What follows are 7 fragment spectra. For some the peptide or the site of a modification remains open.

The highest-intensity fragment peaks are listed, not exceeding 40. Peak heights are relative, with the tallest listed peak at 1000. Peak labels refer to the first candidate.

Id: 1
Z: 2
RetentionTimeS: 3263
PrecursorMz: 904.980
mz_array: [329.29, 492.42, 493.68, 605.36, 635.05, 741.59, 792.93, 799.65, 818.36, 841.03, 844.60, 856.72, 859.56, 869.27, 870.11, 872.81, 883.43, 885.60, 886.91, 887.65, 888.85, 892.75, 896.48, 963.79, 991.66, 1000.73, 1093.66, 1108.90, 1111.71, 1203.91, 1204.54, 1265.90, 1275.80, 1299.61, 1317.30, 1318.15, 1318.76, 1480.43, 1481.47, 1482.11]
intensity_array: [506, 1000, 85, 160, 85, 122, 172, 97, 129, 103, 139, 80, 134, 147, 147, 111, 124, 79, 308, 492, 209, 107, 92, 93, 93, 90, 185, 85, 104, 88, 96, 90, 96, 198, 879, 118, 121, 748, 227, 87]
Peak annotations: 329.29 (y3); 492.42 (y4); 605.36 (y5); 963.79 (y9); 1204.54 (b13); 1299.61 (b14-H2O)
Potential peptides: {"ATGAVAVLYDATALYPGR": "90%"}

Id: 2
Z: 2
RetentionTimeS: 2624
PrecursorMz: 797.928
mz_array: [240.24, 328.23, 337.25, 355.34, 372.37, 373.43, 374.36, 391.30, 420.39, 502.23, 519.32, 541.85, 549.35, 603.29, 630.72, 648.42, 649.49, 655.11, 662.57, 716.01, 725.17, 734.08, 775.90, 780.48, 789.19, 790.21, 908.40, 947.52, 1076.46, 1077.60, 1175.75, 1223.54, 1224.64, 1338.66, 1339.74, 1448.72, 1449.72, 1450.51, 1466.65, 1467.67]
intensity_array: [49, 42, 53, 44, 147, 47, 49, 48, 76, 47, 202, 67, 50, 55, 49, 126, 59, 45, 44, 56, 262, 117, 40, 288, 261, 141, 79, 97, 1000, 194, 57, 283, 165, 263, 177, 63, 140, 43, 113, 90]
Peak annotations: 240.24 (b2-NH3); 355.34 (b3-NH3); 372.37 (b3); 373.43 (b3 M+1); 420.39 (y4); 502.23 (b4-NH3); 519.32 (b4); 549.35 (y5); 603.29 (y11-H2O++); 648.42 (y6); 649.49 (y6 M+1); 725.17 (b13++ or y13-H2O++); 734.08 (y13++); 789.19 (precursor-H2O++); 908.40 (y8); 947.52 (b8); 1076.46 (y10); 1077.60 (y10 M+1); 1175.75 (b10); 1223.54 (y11); 1224.64 (y11 M+1); 1338.66 (y12); 1339.74 (y12 M+1); 1449.72 (y13-NH3); 1466.65 (y13); 1467.67 (y13 M+1)
Potential peptides: {"KQDFPALFVETTAK": "99%"}

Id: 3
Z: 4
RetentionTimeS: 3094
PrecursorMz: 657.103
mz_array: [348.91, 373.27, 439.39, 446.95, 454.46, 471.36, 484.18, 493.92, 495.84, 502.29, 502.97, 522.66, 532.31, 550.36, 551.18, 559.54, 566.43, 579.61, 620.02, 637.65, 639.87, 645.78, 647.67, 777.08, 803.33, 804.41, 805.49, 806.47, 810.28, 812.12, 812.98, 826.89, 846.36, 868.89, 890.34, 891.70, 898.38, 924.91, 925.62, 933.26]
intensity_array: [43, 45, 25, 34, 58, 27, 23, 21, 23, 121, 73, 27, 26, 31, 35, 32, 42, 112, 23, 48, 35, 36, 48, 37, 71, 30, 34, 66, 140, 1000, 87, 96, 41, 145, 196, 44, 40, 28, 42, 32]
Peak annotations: 502.29 (b10++); 579.61 (y16+++); 812.12 (y15++); 868.89 (y16++); 890.34 (b9)
Potential peptides: {"VVDASSFALLPPGHPQSTVYVLAEK": "60%", "another sequence or form": "40%"}

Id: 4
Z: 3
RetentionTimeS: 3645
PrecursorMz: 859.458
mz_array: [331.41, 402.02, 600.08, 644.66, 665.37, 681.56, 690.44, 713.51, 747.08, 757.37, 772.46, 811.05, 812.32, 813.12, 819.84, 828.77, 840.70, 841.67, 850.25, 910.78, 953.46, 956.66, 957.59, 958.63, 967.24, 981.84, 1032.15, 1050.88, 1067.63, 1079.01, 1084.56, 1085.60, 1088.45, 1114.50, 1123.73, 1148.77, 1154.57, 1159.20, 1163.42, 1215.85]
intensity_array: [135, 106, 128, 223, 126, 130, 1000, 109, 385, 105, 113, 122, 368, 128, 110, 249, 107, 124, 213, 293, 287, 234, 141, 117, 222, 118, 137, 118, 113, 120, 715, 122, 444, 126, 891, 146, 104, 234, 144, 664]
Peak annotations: 331.41 (y3); 644.66 (y6); 681.56 (b14-H2O++); 690.44 (b14++); 747.08 (b15++); 757.37 (y7); 811.05 (b16++); 812.32 (y15++); 828.77 (y8); 910.78 (b18++); 953.46 (b10); 956.66 (y9); 957.59 (y9 M+1); 967.24 (b19++); 1067.63 (y10-NH3); 1084.56 (y10); 1085.60 (y10 M+1); 1088.45 (b21++); 1123.73 (b22++); 1154.57 (y22++); 1159.20 (b23++); 1215.85 (b24++)
Potential peptides: {"LGVGESSHGEPISEIQQALELAALK": "99%"}

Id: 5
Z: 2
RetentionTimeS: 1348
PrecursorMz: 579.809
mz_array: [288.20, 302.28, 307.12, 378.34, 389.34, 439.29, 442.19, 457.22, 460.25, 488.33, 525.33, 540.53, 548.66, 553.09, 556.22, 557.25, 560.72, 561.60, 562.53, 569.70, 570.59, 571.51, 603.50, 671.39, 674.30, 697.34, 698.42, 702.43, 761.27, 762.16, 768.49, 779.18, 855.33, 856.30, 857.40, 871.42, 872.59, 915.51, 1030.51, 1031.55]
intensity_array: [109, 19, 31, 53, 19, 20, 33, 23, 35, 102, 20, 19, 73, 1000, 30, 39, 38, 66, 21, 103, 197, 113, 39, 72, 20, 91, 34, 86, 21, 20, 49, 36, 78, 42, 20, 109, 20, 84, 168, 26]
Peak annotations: 288.20 (y2); 439.29 (b5-H2O); 457.22 (b5); 488.33 (y4); 556.22 (b6); 570.59 (precursor-H2O++); 671.39 (b7); 702.43 (y6); 871.42 (b9); 872.59 (b9 M+1); 915.51 (y9); 1030.51 (y10); 1031.55 (y10 M+1)
Potential peptides: {"KDGGVVDAELR": "99%"}

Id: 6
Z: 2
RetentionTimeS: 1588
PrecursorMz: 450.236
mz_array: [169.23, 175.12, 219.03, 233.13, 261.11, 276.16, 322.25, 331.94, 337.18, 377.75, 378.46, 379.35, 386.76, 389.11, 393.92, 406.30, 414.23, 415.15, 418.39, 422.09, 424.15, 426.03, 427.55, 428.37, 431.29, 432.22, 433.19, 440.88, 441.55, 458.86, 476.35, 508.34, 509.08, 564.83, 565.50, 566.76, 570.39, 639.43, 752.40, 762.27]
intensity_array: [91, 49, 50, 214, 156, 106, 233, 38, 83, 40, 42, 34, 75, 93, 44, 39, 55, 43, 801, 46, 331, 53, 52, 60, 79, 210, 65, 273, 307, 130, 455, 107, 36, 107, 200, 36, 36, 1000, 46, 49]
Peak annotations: 175.12 (y1); 233.13 (a2); 261.11 (b2); 276.16 (y2); 389.11 (y3); 406.30 (b3-H2O); 424.15 (b3); 441.55 (precursor-H2O++); 476.35 (y4); 639.43 (y5); 752.40 (y6)
Potential peptides: {"M(+15.99)LYSLTR": "99%"}

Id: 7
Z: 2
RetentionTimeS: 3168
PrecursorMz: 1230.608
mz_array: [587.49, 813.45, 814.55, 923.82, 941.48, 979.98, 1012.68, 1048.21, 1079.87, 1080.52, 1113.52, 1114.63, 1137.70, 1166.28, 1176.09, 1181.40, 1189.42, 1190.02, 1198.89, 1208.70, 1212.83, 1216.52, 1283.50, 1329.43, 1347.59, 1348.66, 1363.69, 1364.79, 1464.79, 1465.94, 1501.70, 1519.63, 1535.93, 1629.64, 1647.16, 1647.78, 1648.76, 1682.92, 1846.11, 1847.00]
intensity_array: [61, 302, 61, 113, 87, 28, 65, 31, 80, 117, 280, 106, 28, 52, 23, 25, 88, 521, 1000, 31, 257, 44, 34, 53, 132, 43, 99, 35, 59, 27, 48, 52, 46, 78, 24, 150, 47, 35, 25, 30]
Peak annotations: 813.45 (y7); 814.55 (y7 M+1); 923.82 (y16++); 941.48 (y8); 979.98 (y17++); 1012.68 (y9); 1080.52 (y19++ or b10-NH3); 1113.52 (y10); 1114.63 (y10 M+1); 1137.70 (y20++); 1166.28 (y21++); 1208.70 (y11-H2O); 1216.52 (b11-H2O); 1329.43 (b12-H2O); 1347.59 (b12); 1348.66 (b12 M+1); 1363.69 (y12); 1364.79 (y12 M+1); 1464.79 (y13); 1465.94 (y13 M+1); 1501.70 (b14-H2O); 1519.63 (b14); 1535.93 (y14); 1629.64 (b15-H2O); 1647.78 (b15); 1648.76 (b15 M+1); 1682.92 (y15)
Potential peptides: {"EGDSLIYM(+15.99)ATHITAQPEIGELR": "99%"}

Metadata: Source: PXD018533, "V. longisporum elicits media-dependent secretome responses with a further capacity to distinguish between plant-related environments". Source species: Verticillium longisporum. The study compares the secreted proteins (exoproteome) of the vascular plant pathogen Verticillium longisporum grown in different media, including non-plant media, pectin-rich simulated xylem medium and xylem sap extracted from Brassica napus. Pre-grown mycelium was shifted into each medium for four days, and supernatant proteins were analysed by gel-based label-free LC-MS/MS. Sample conditions: strain: Vl43; material: culture supernatant (exoproteome); medium: simulated xylem medium; time: 4 days in test medium after 4 days pre-culture. Proteolysis: trypsin. Measured on LTQ Orbitrap Velos (CID). Fragment tolerance: 0.5 m/z.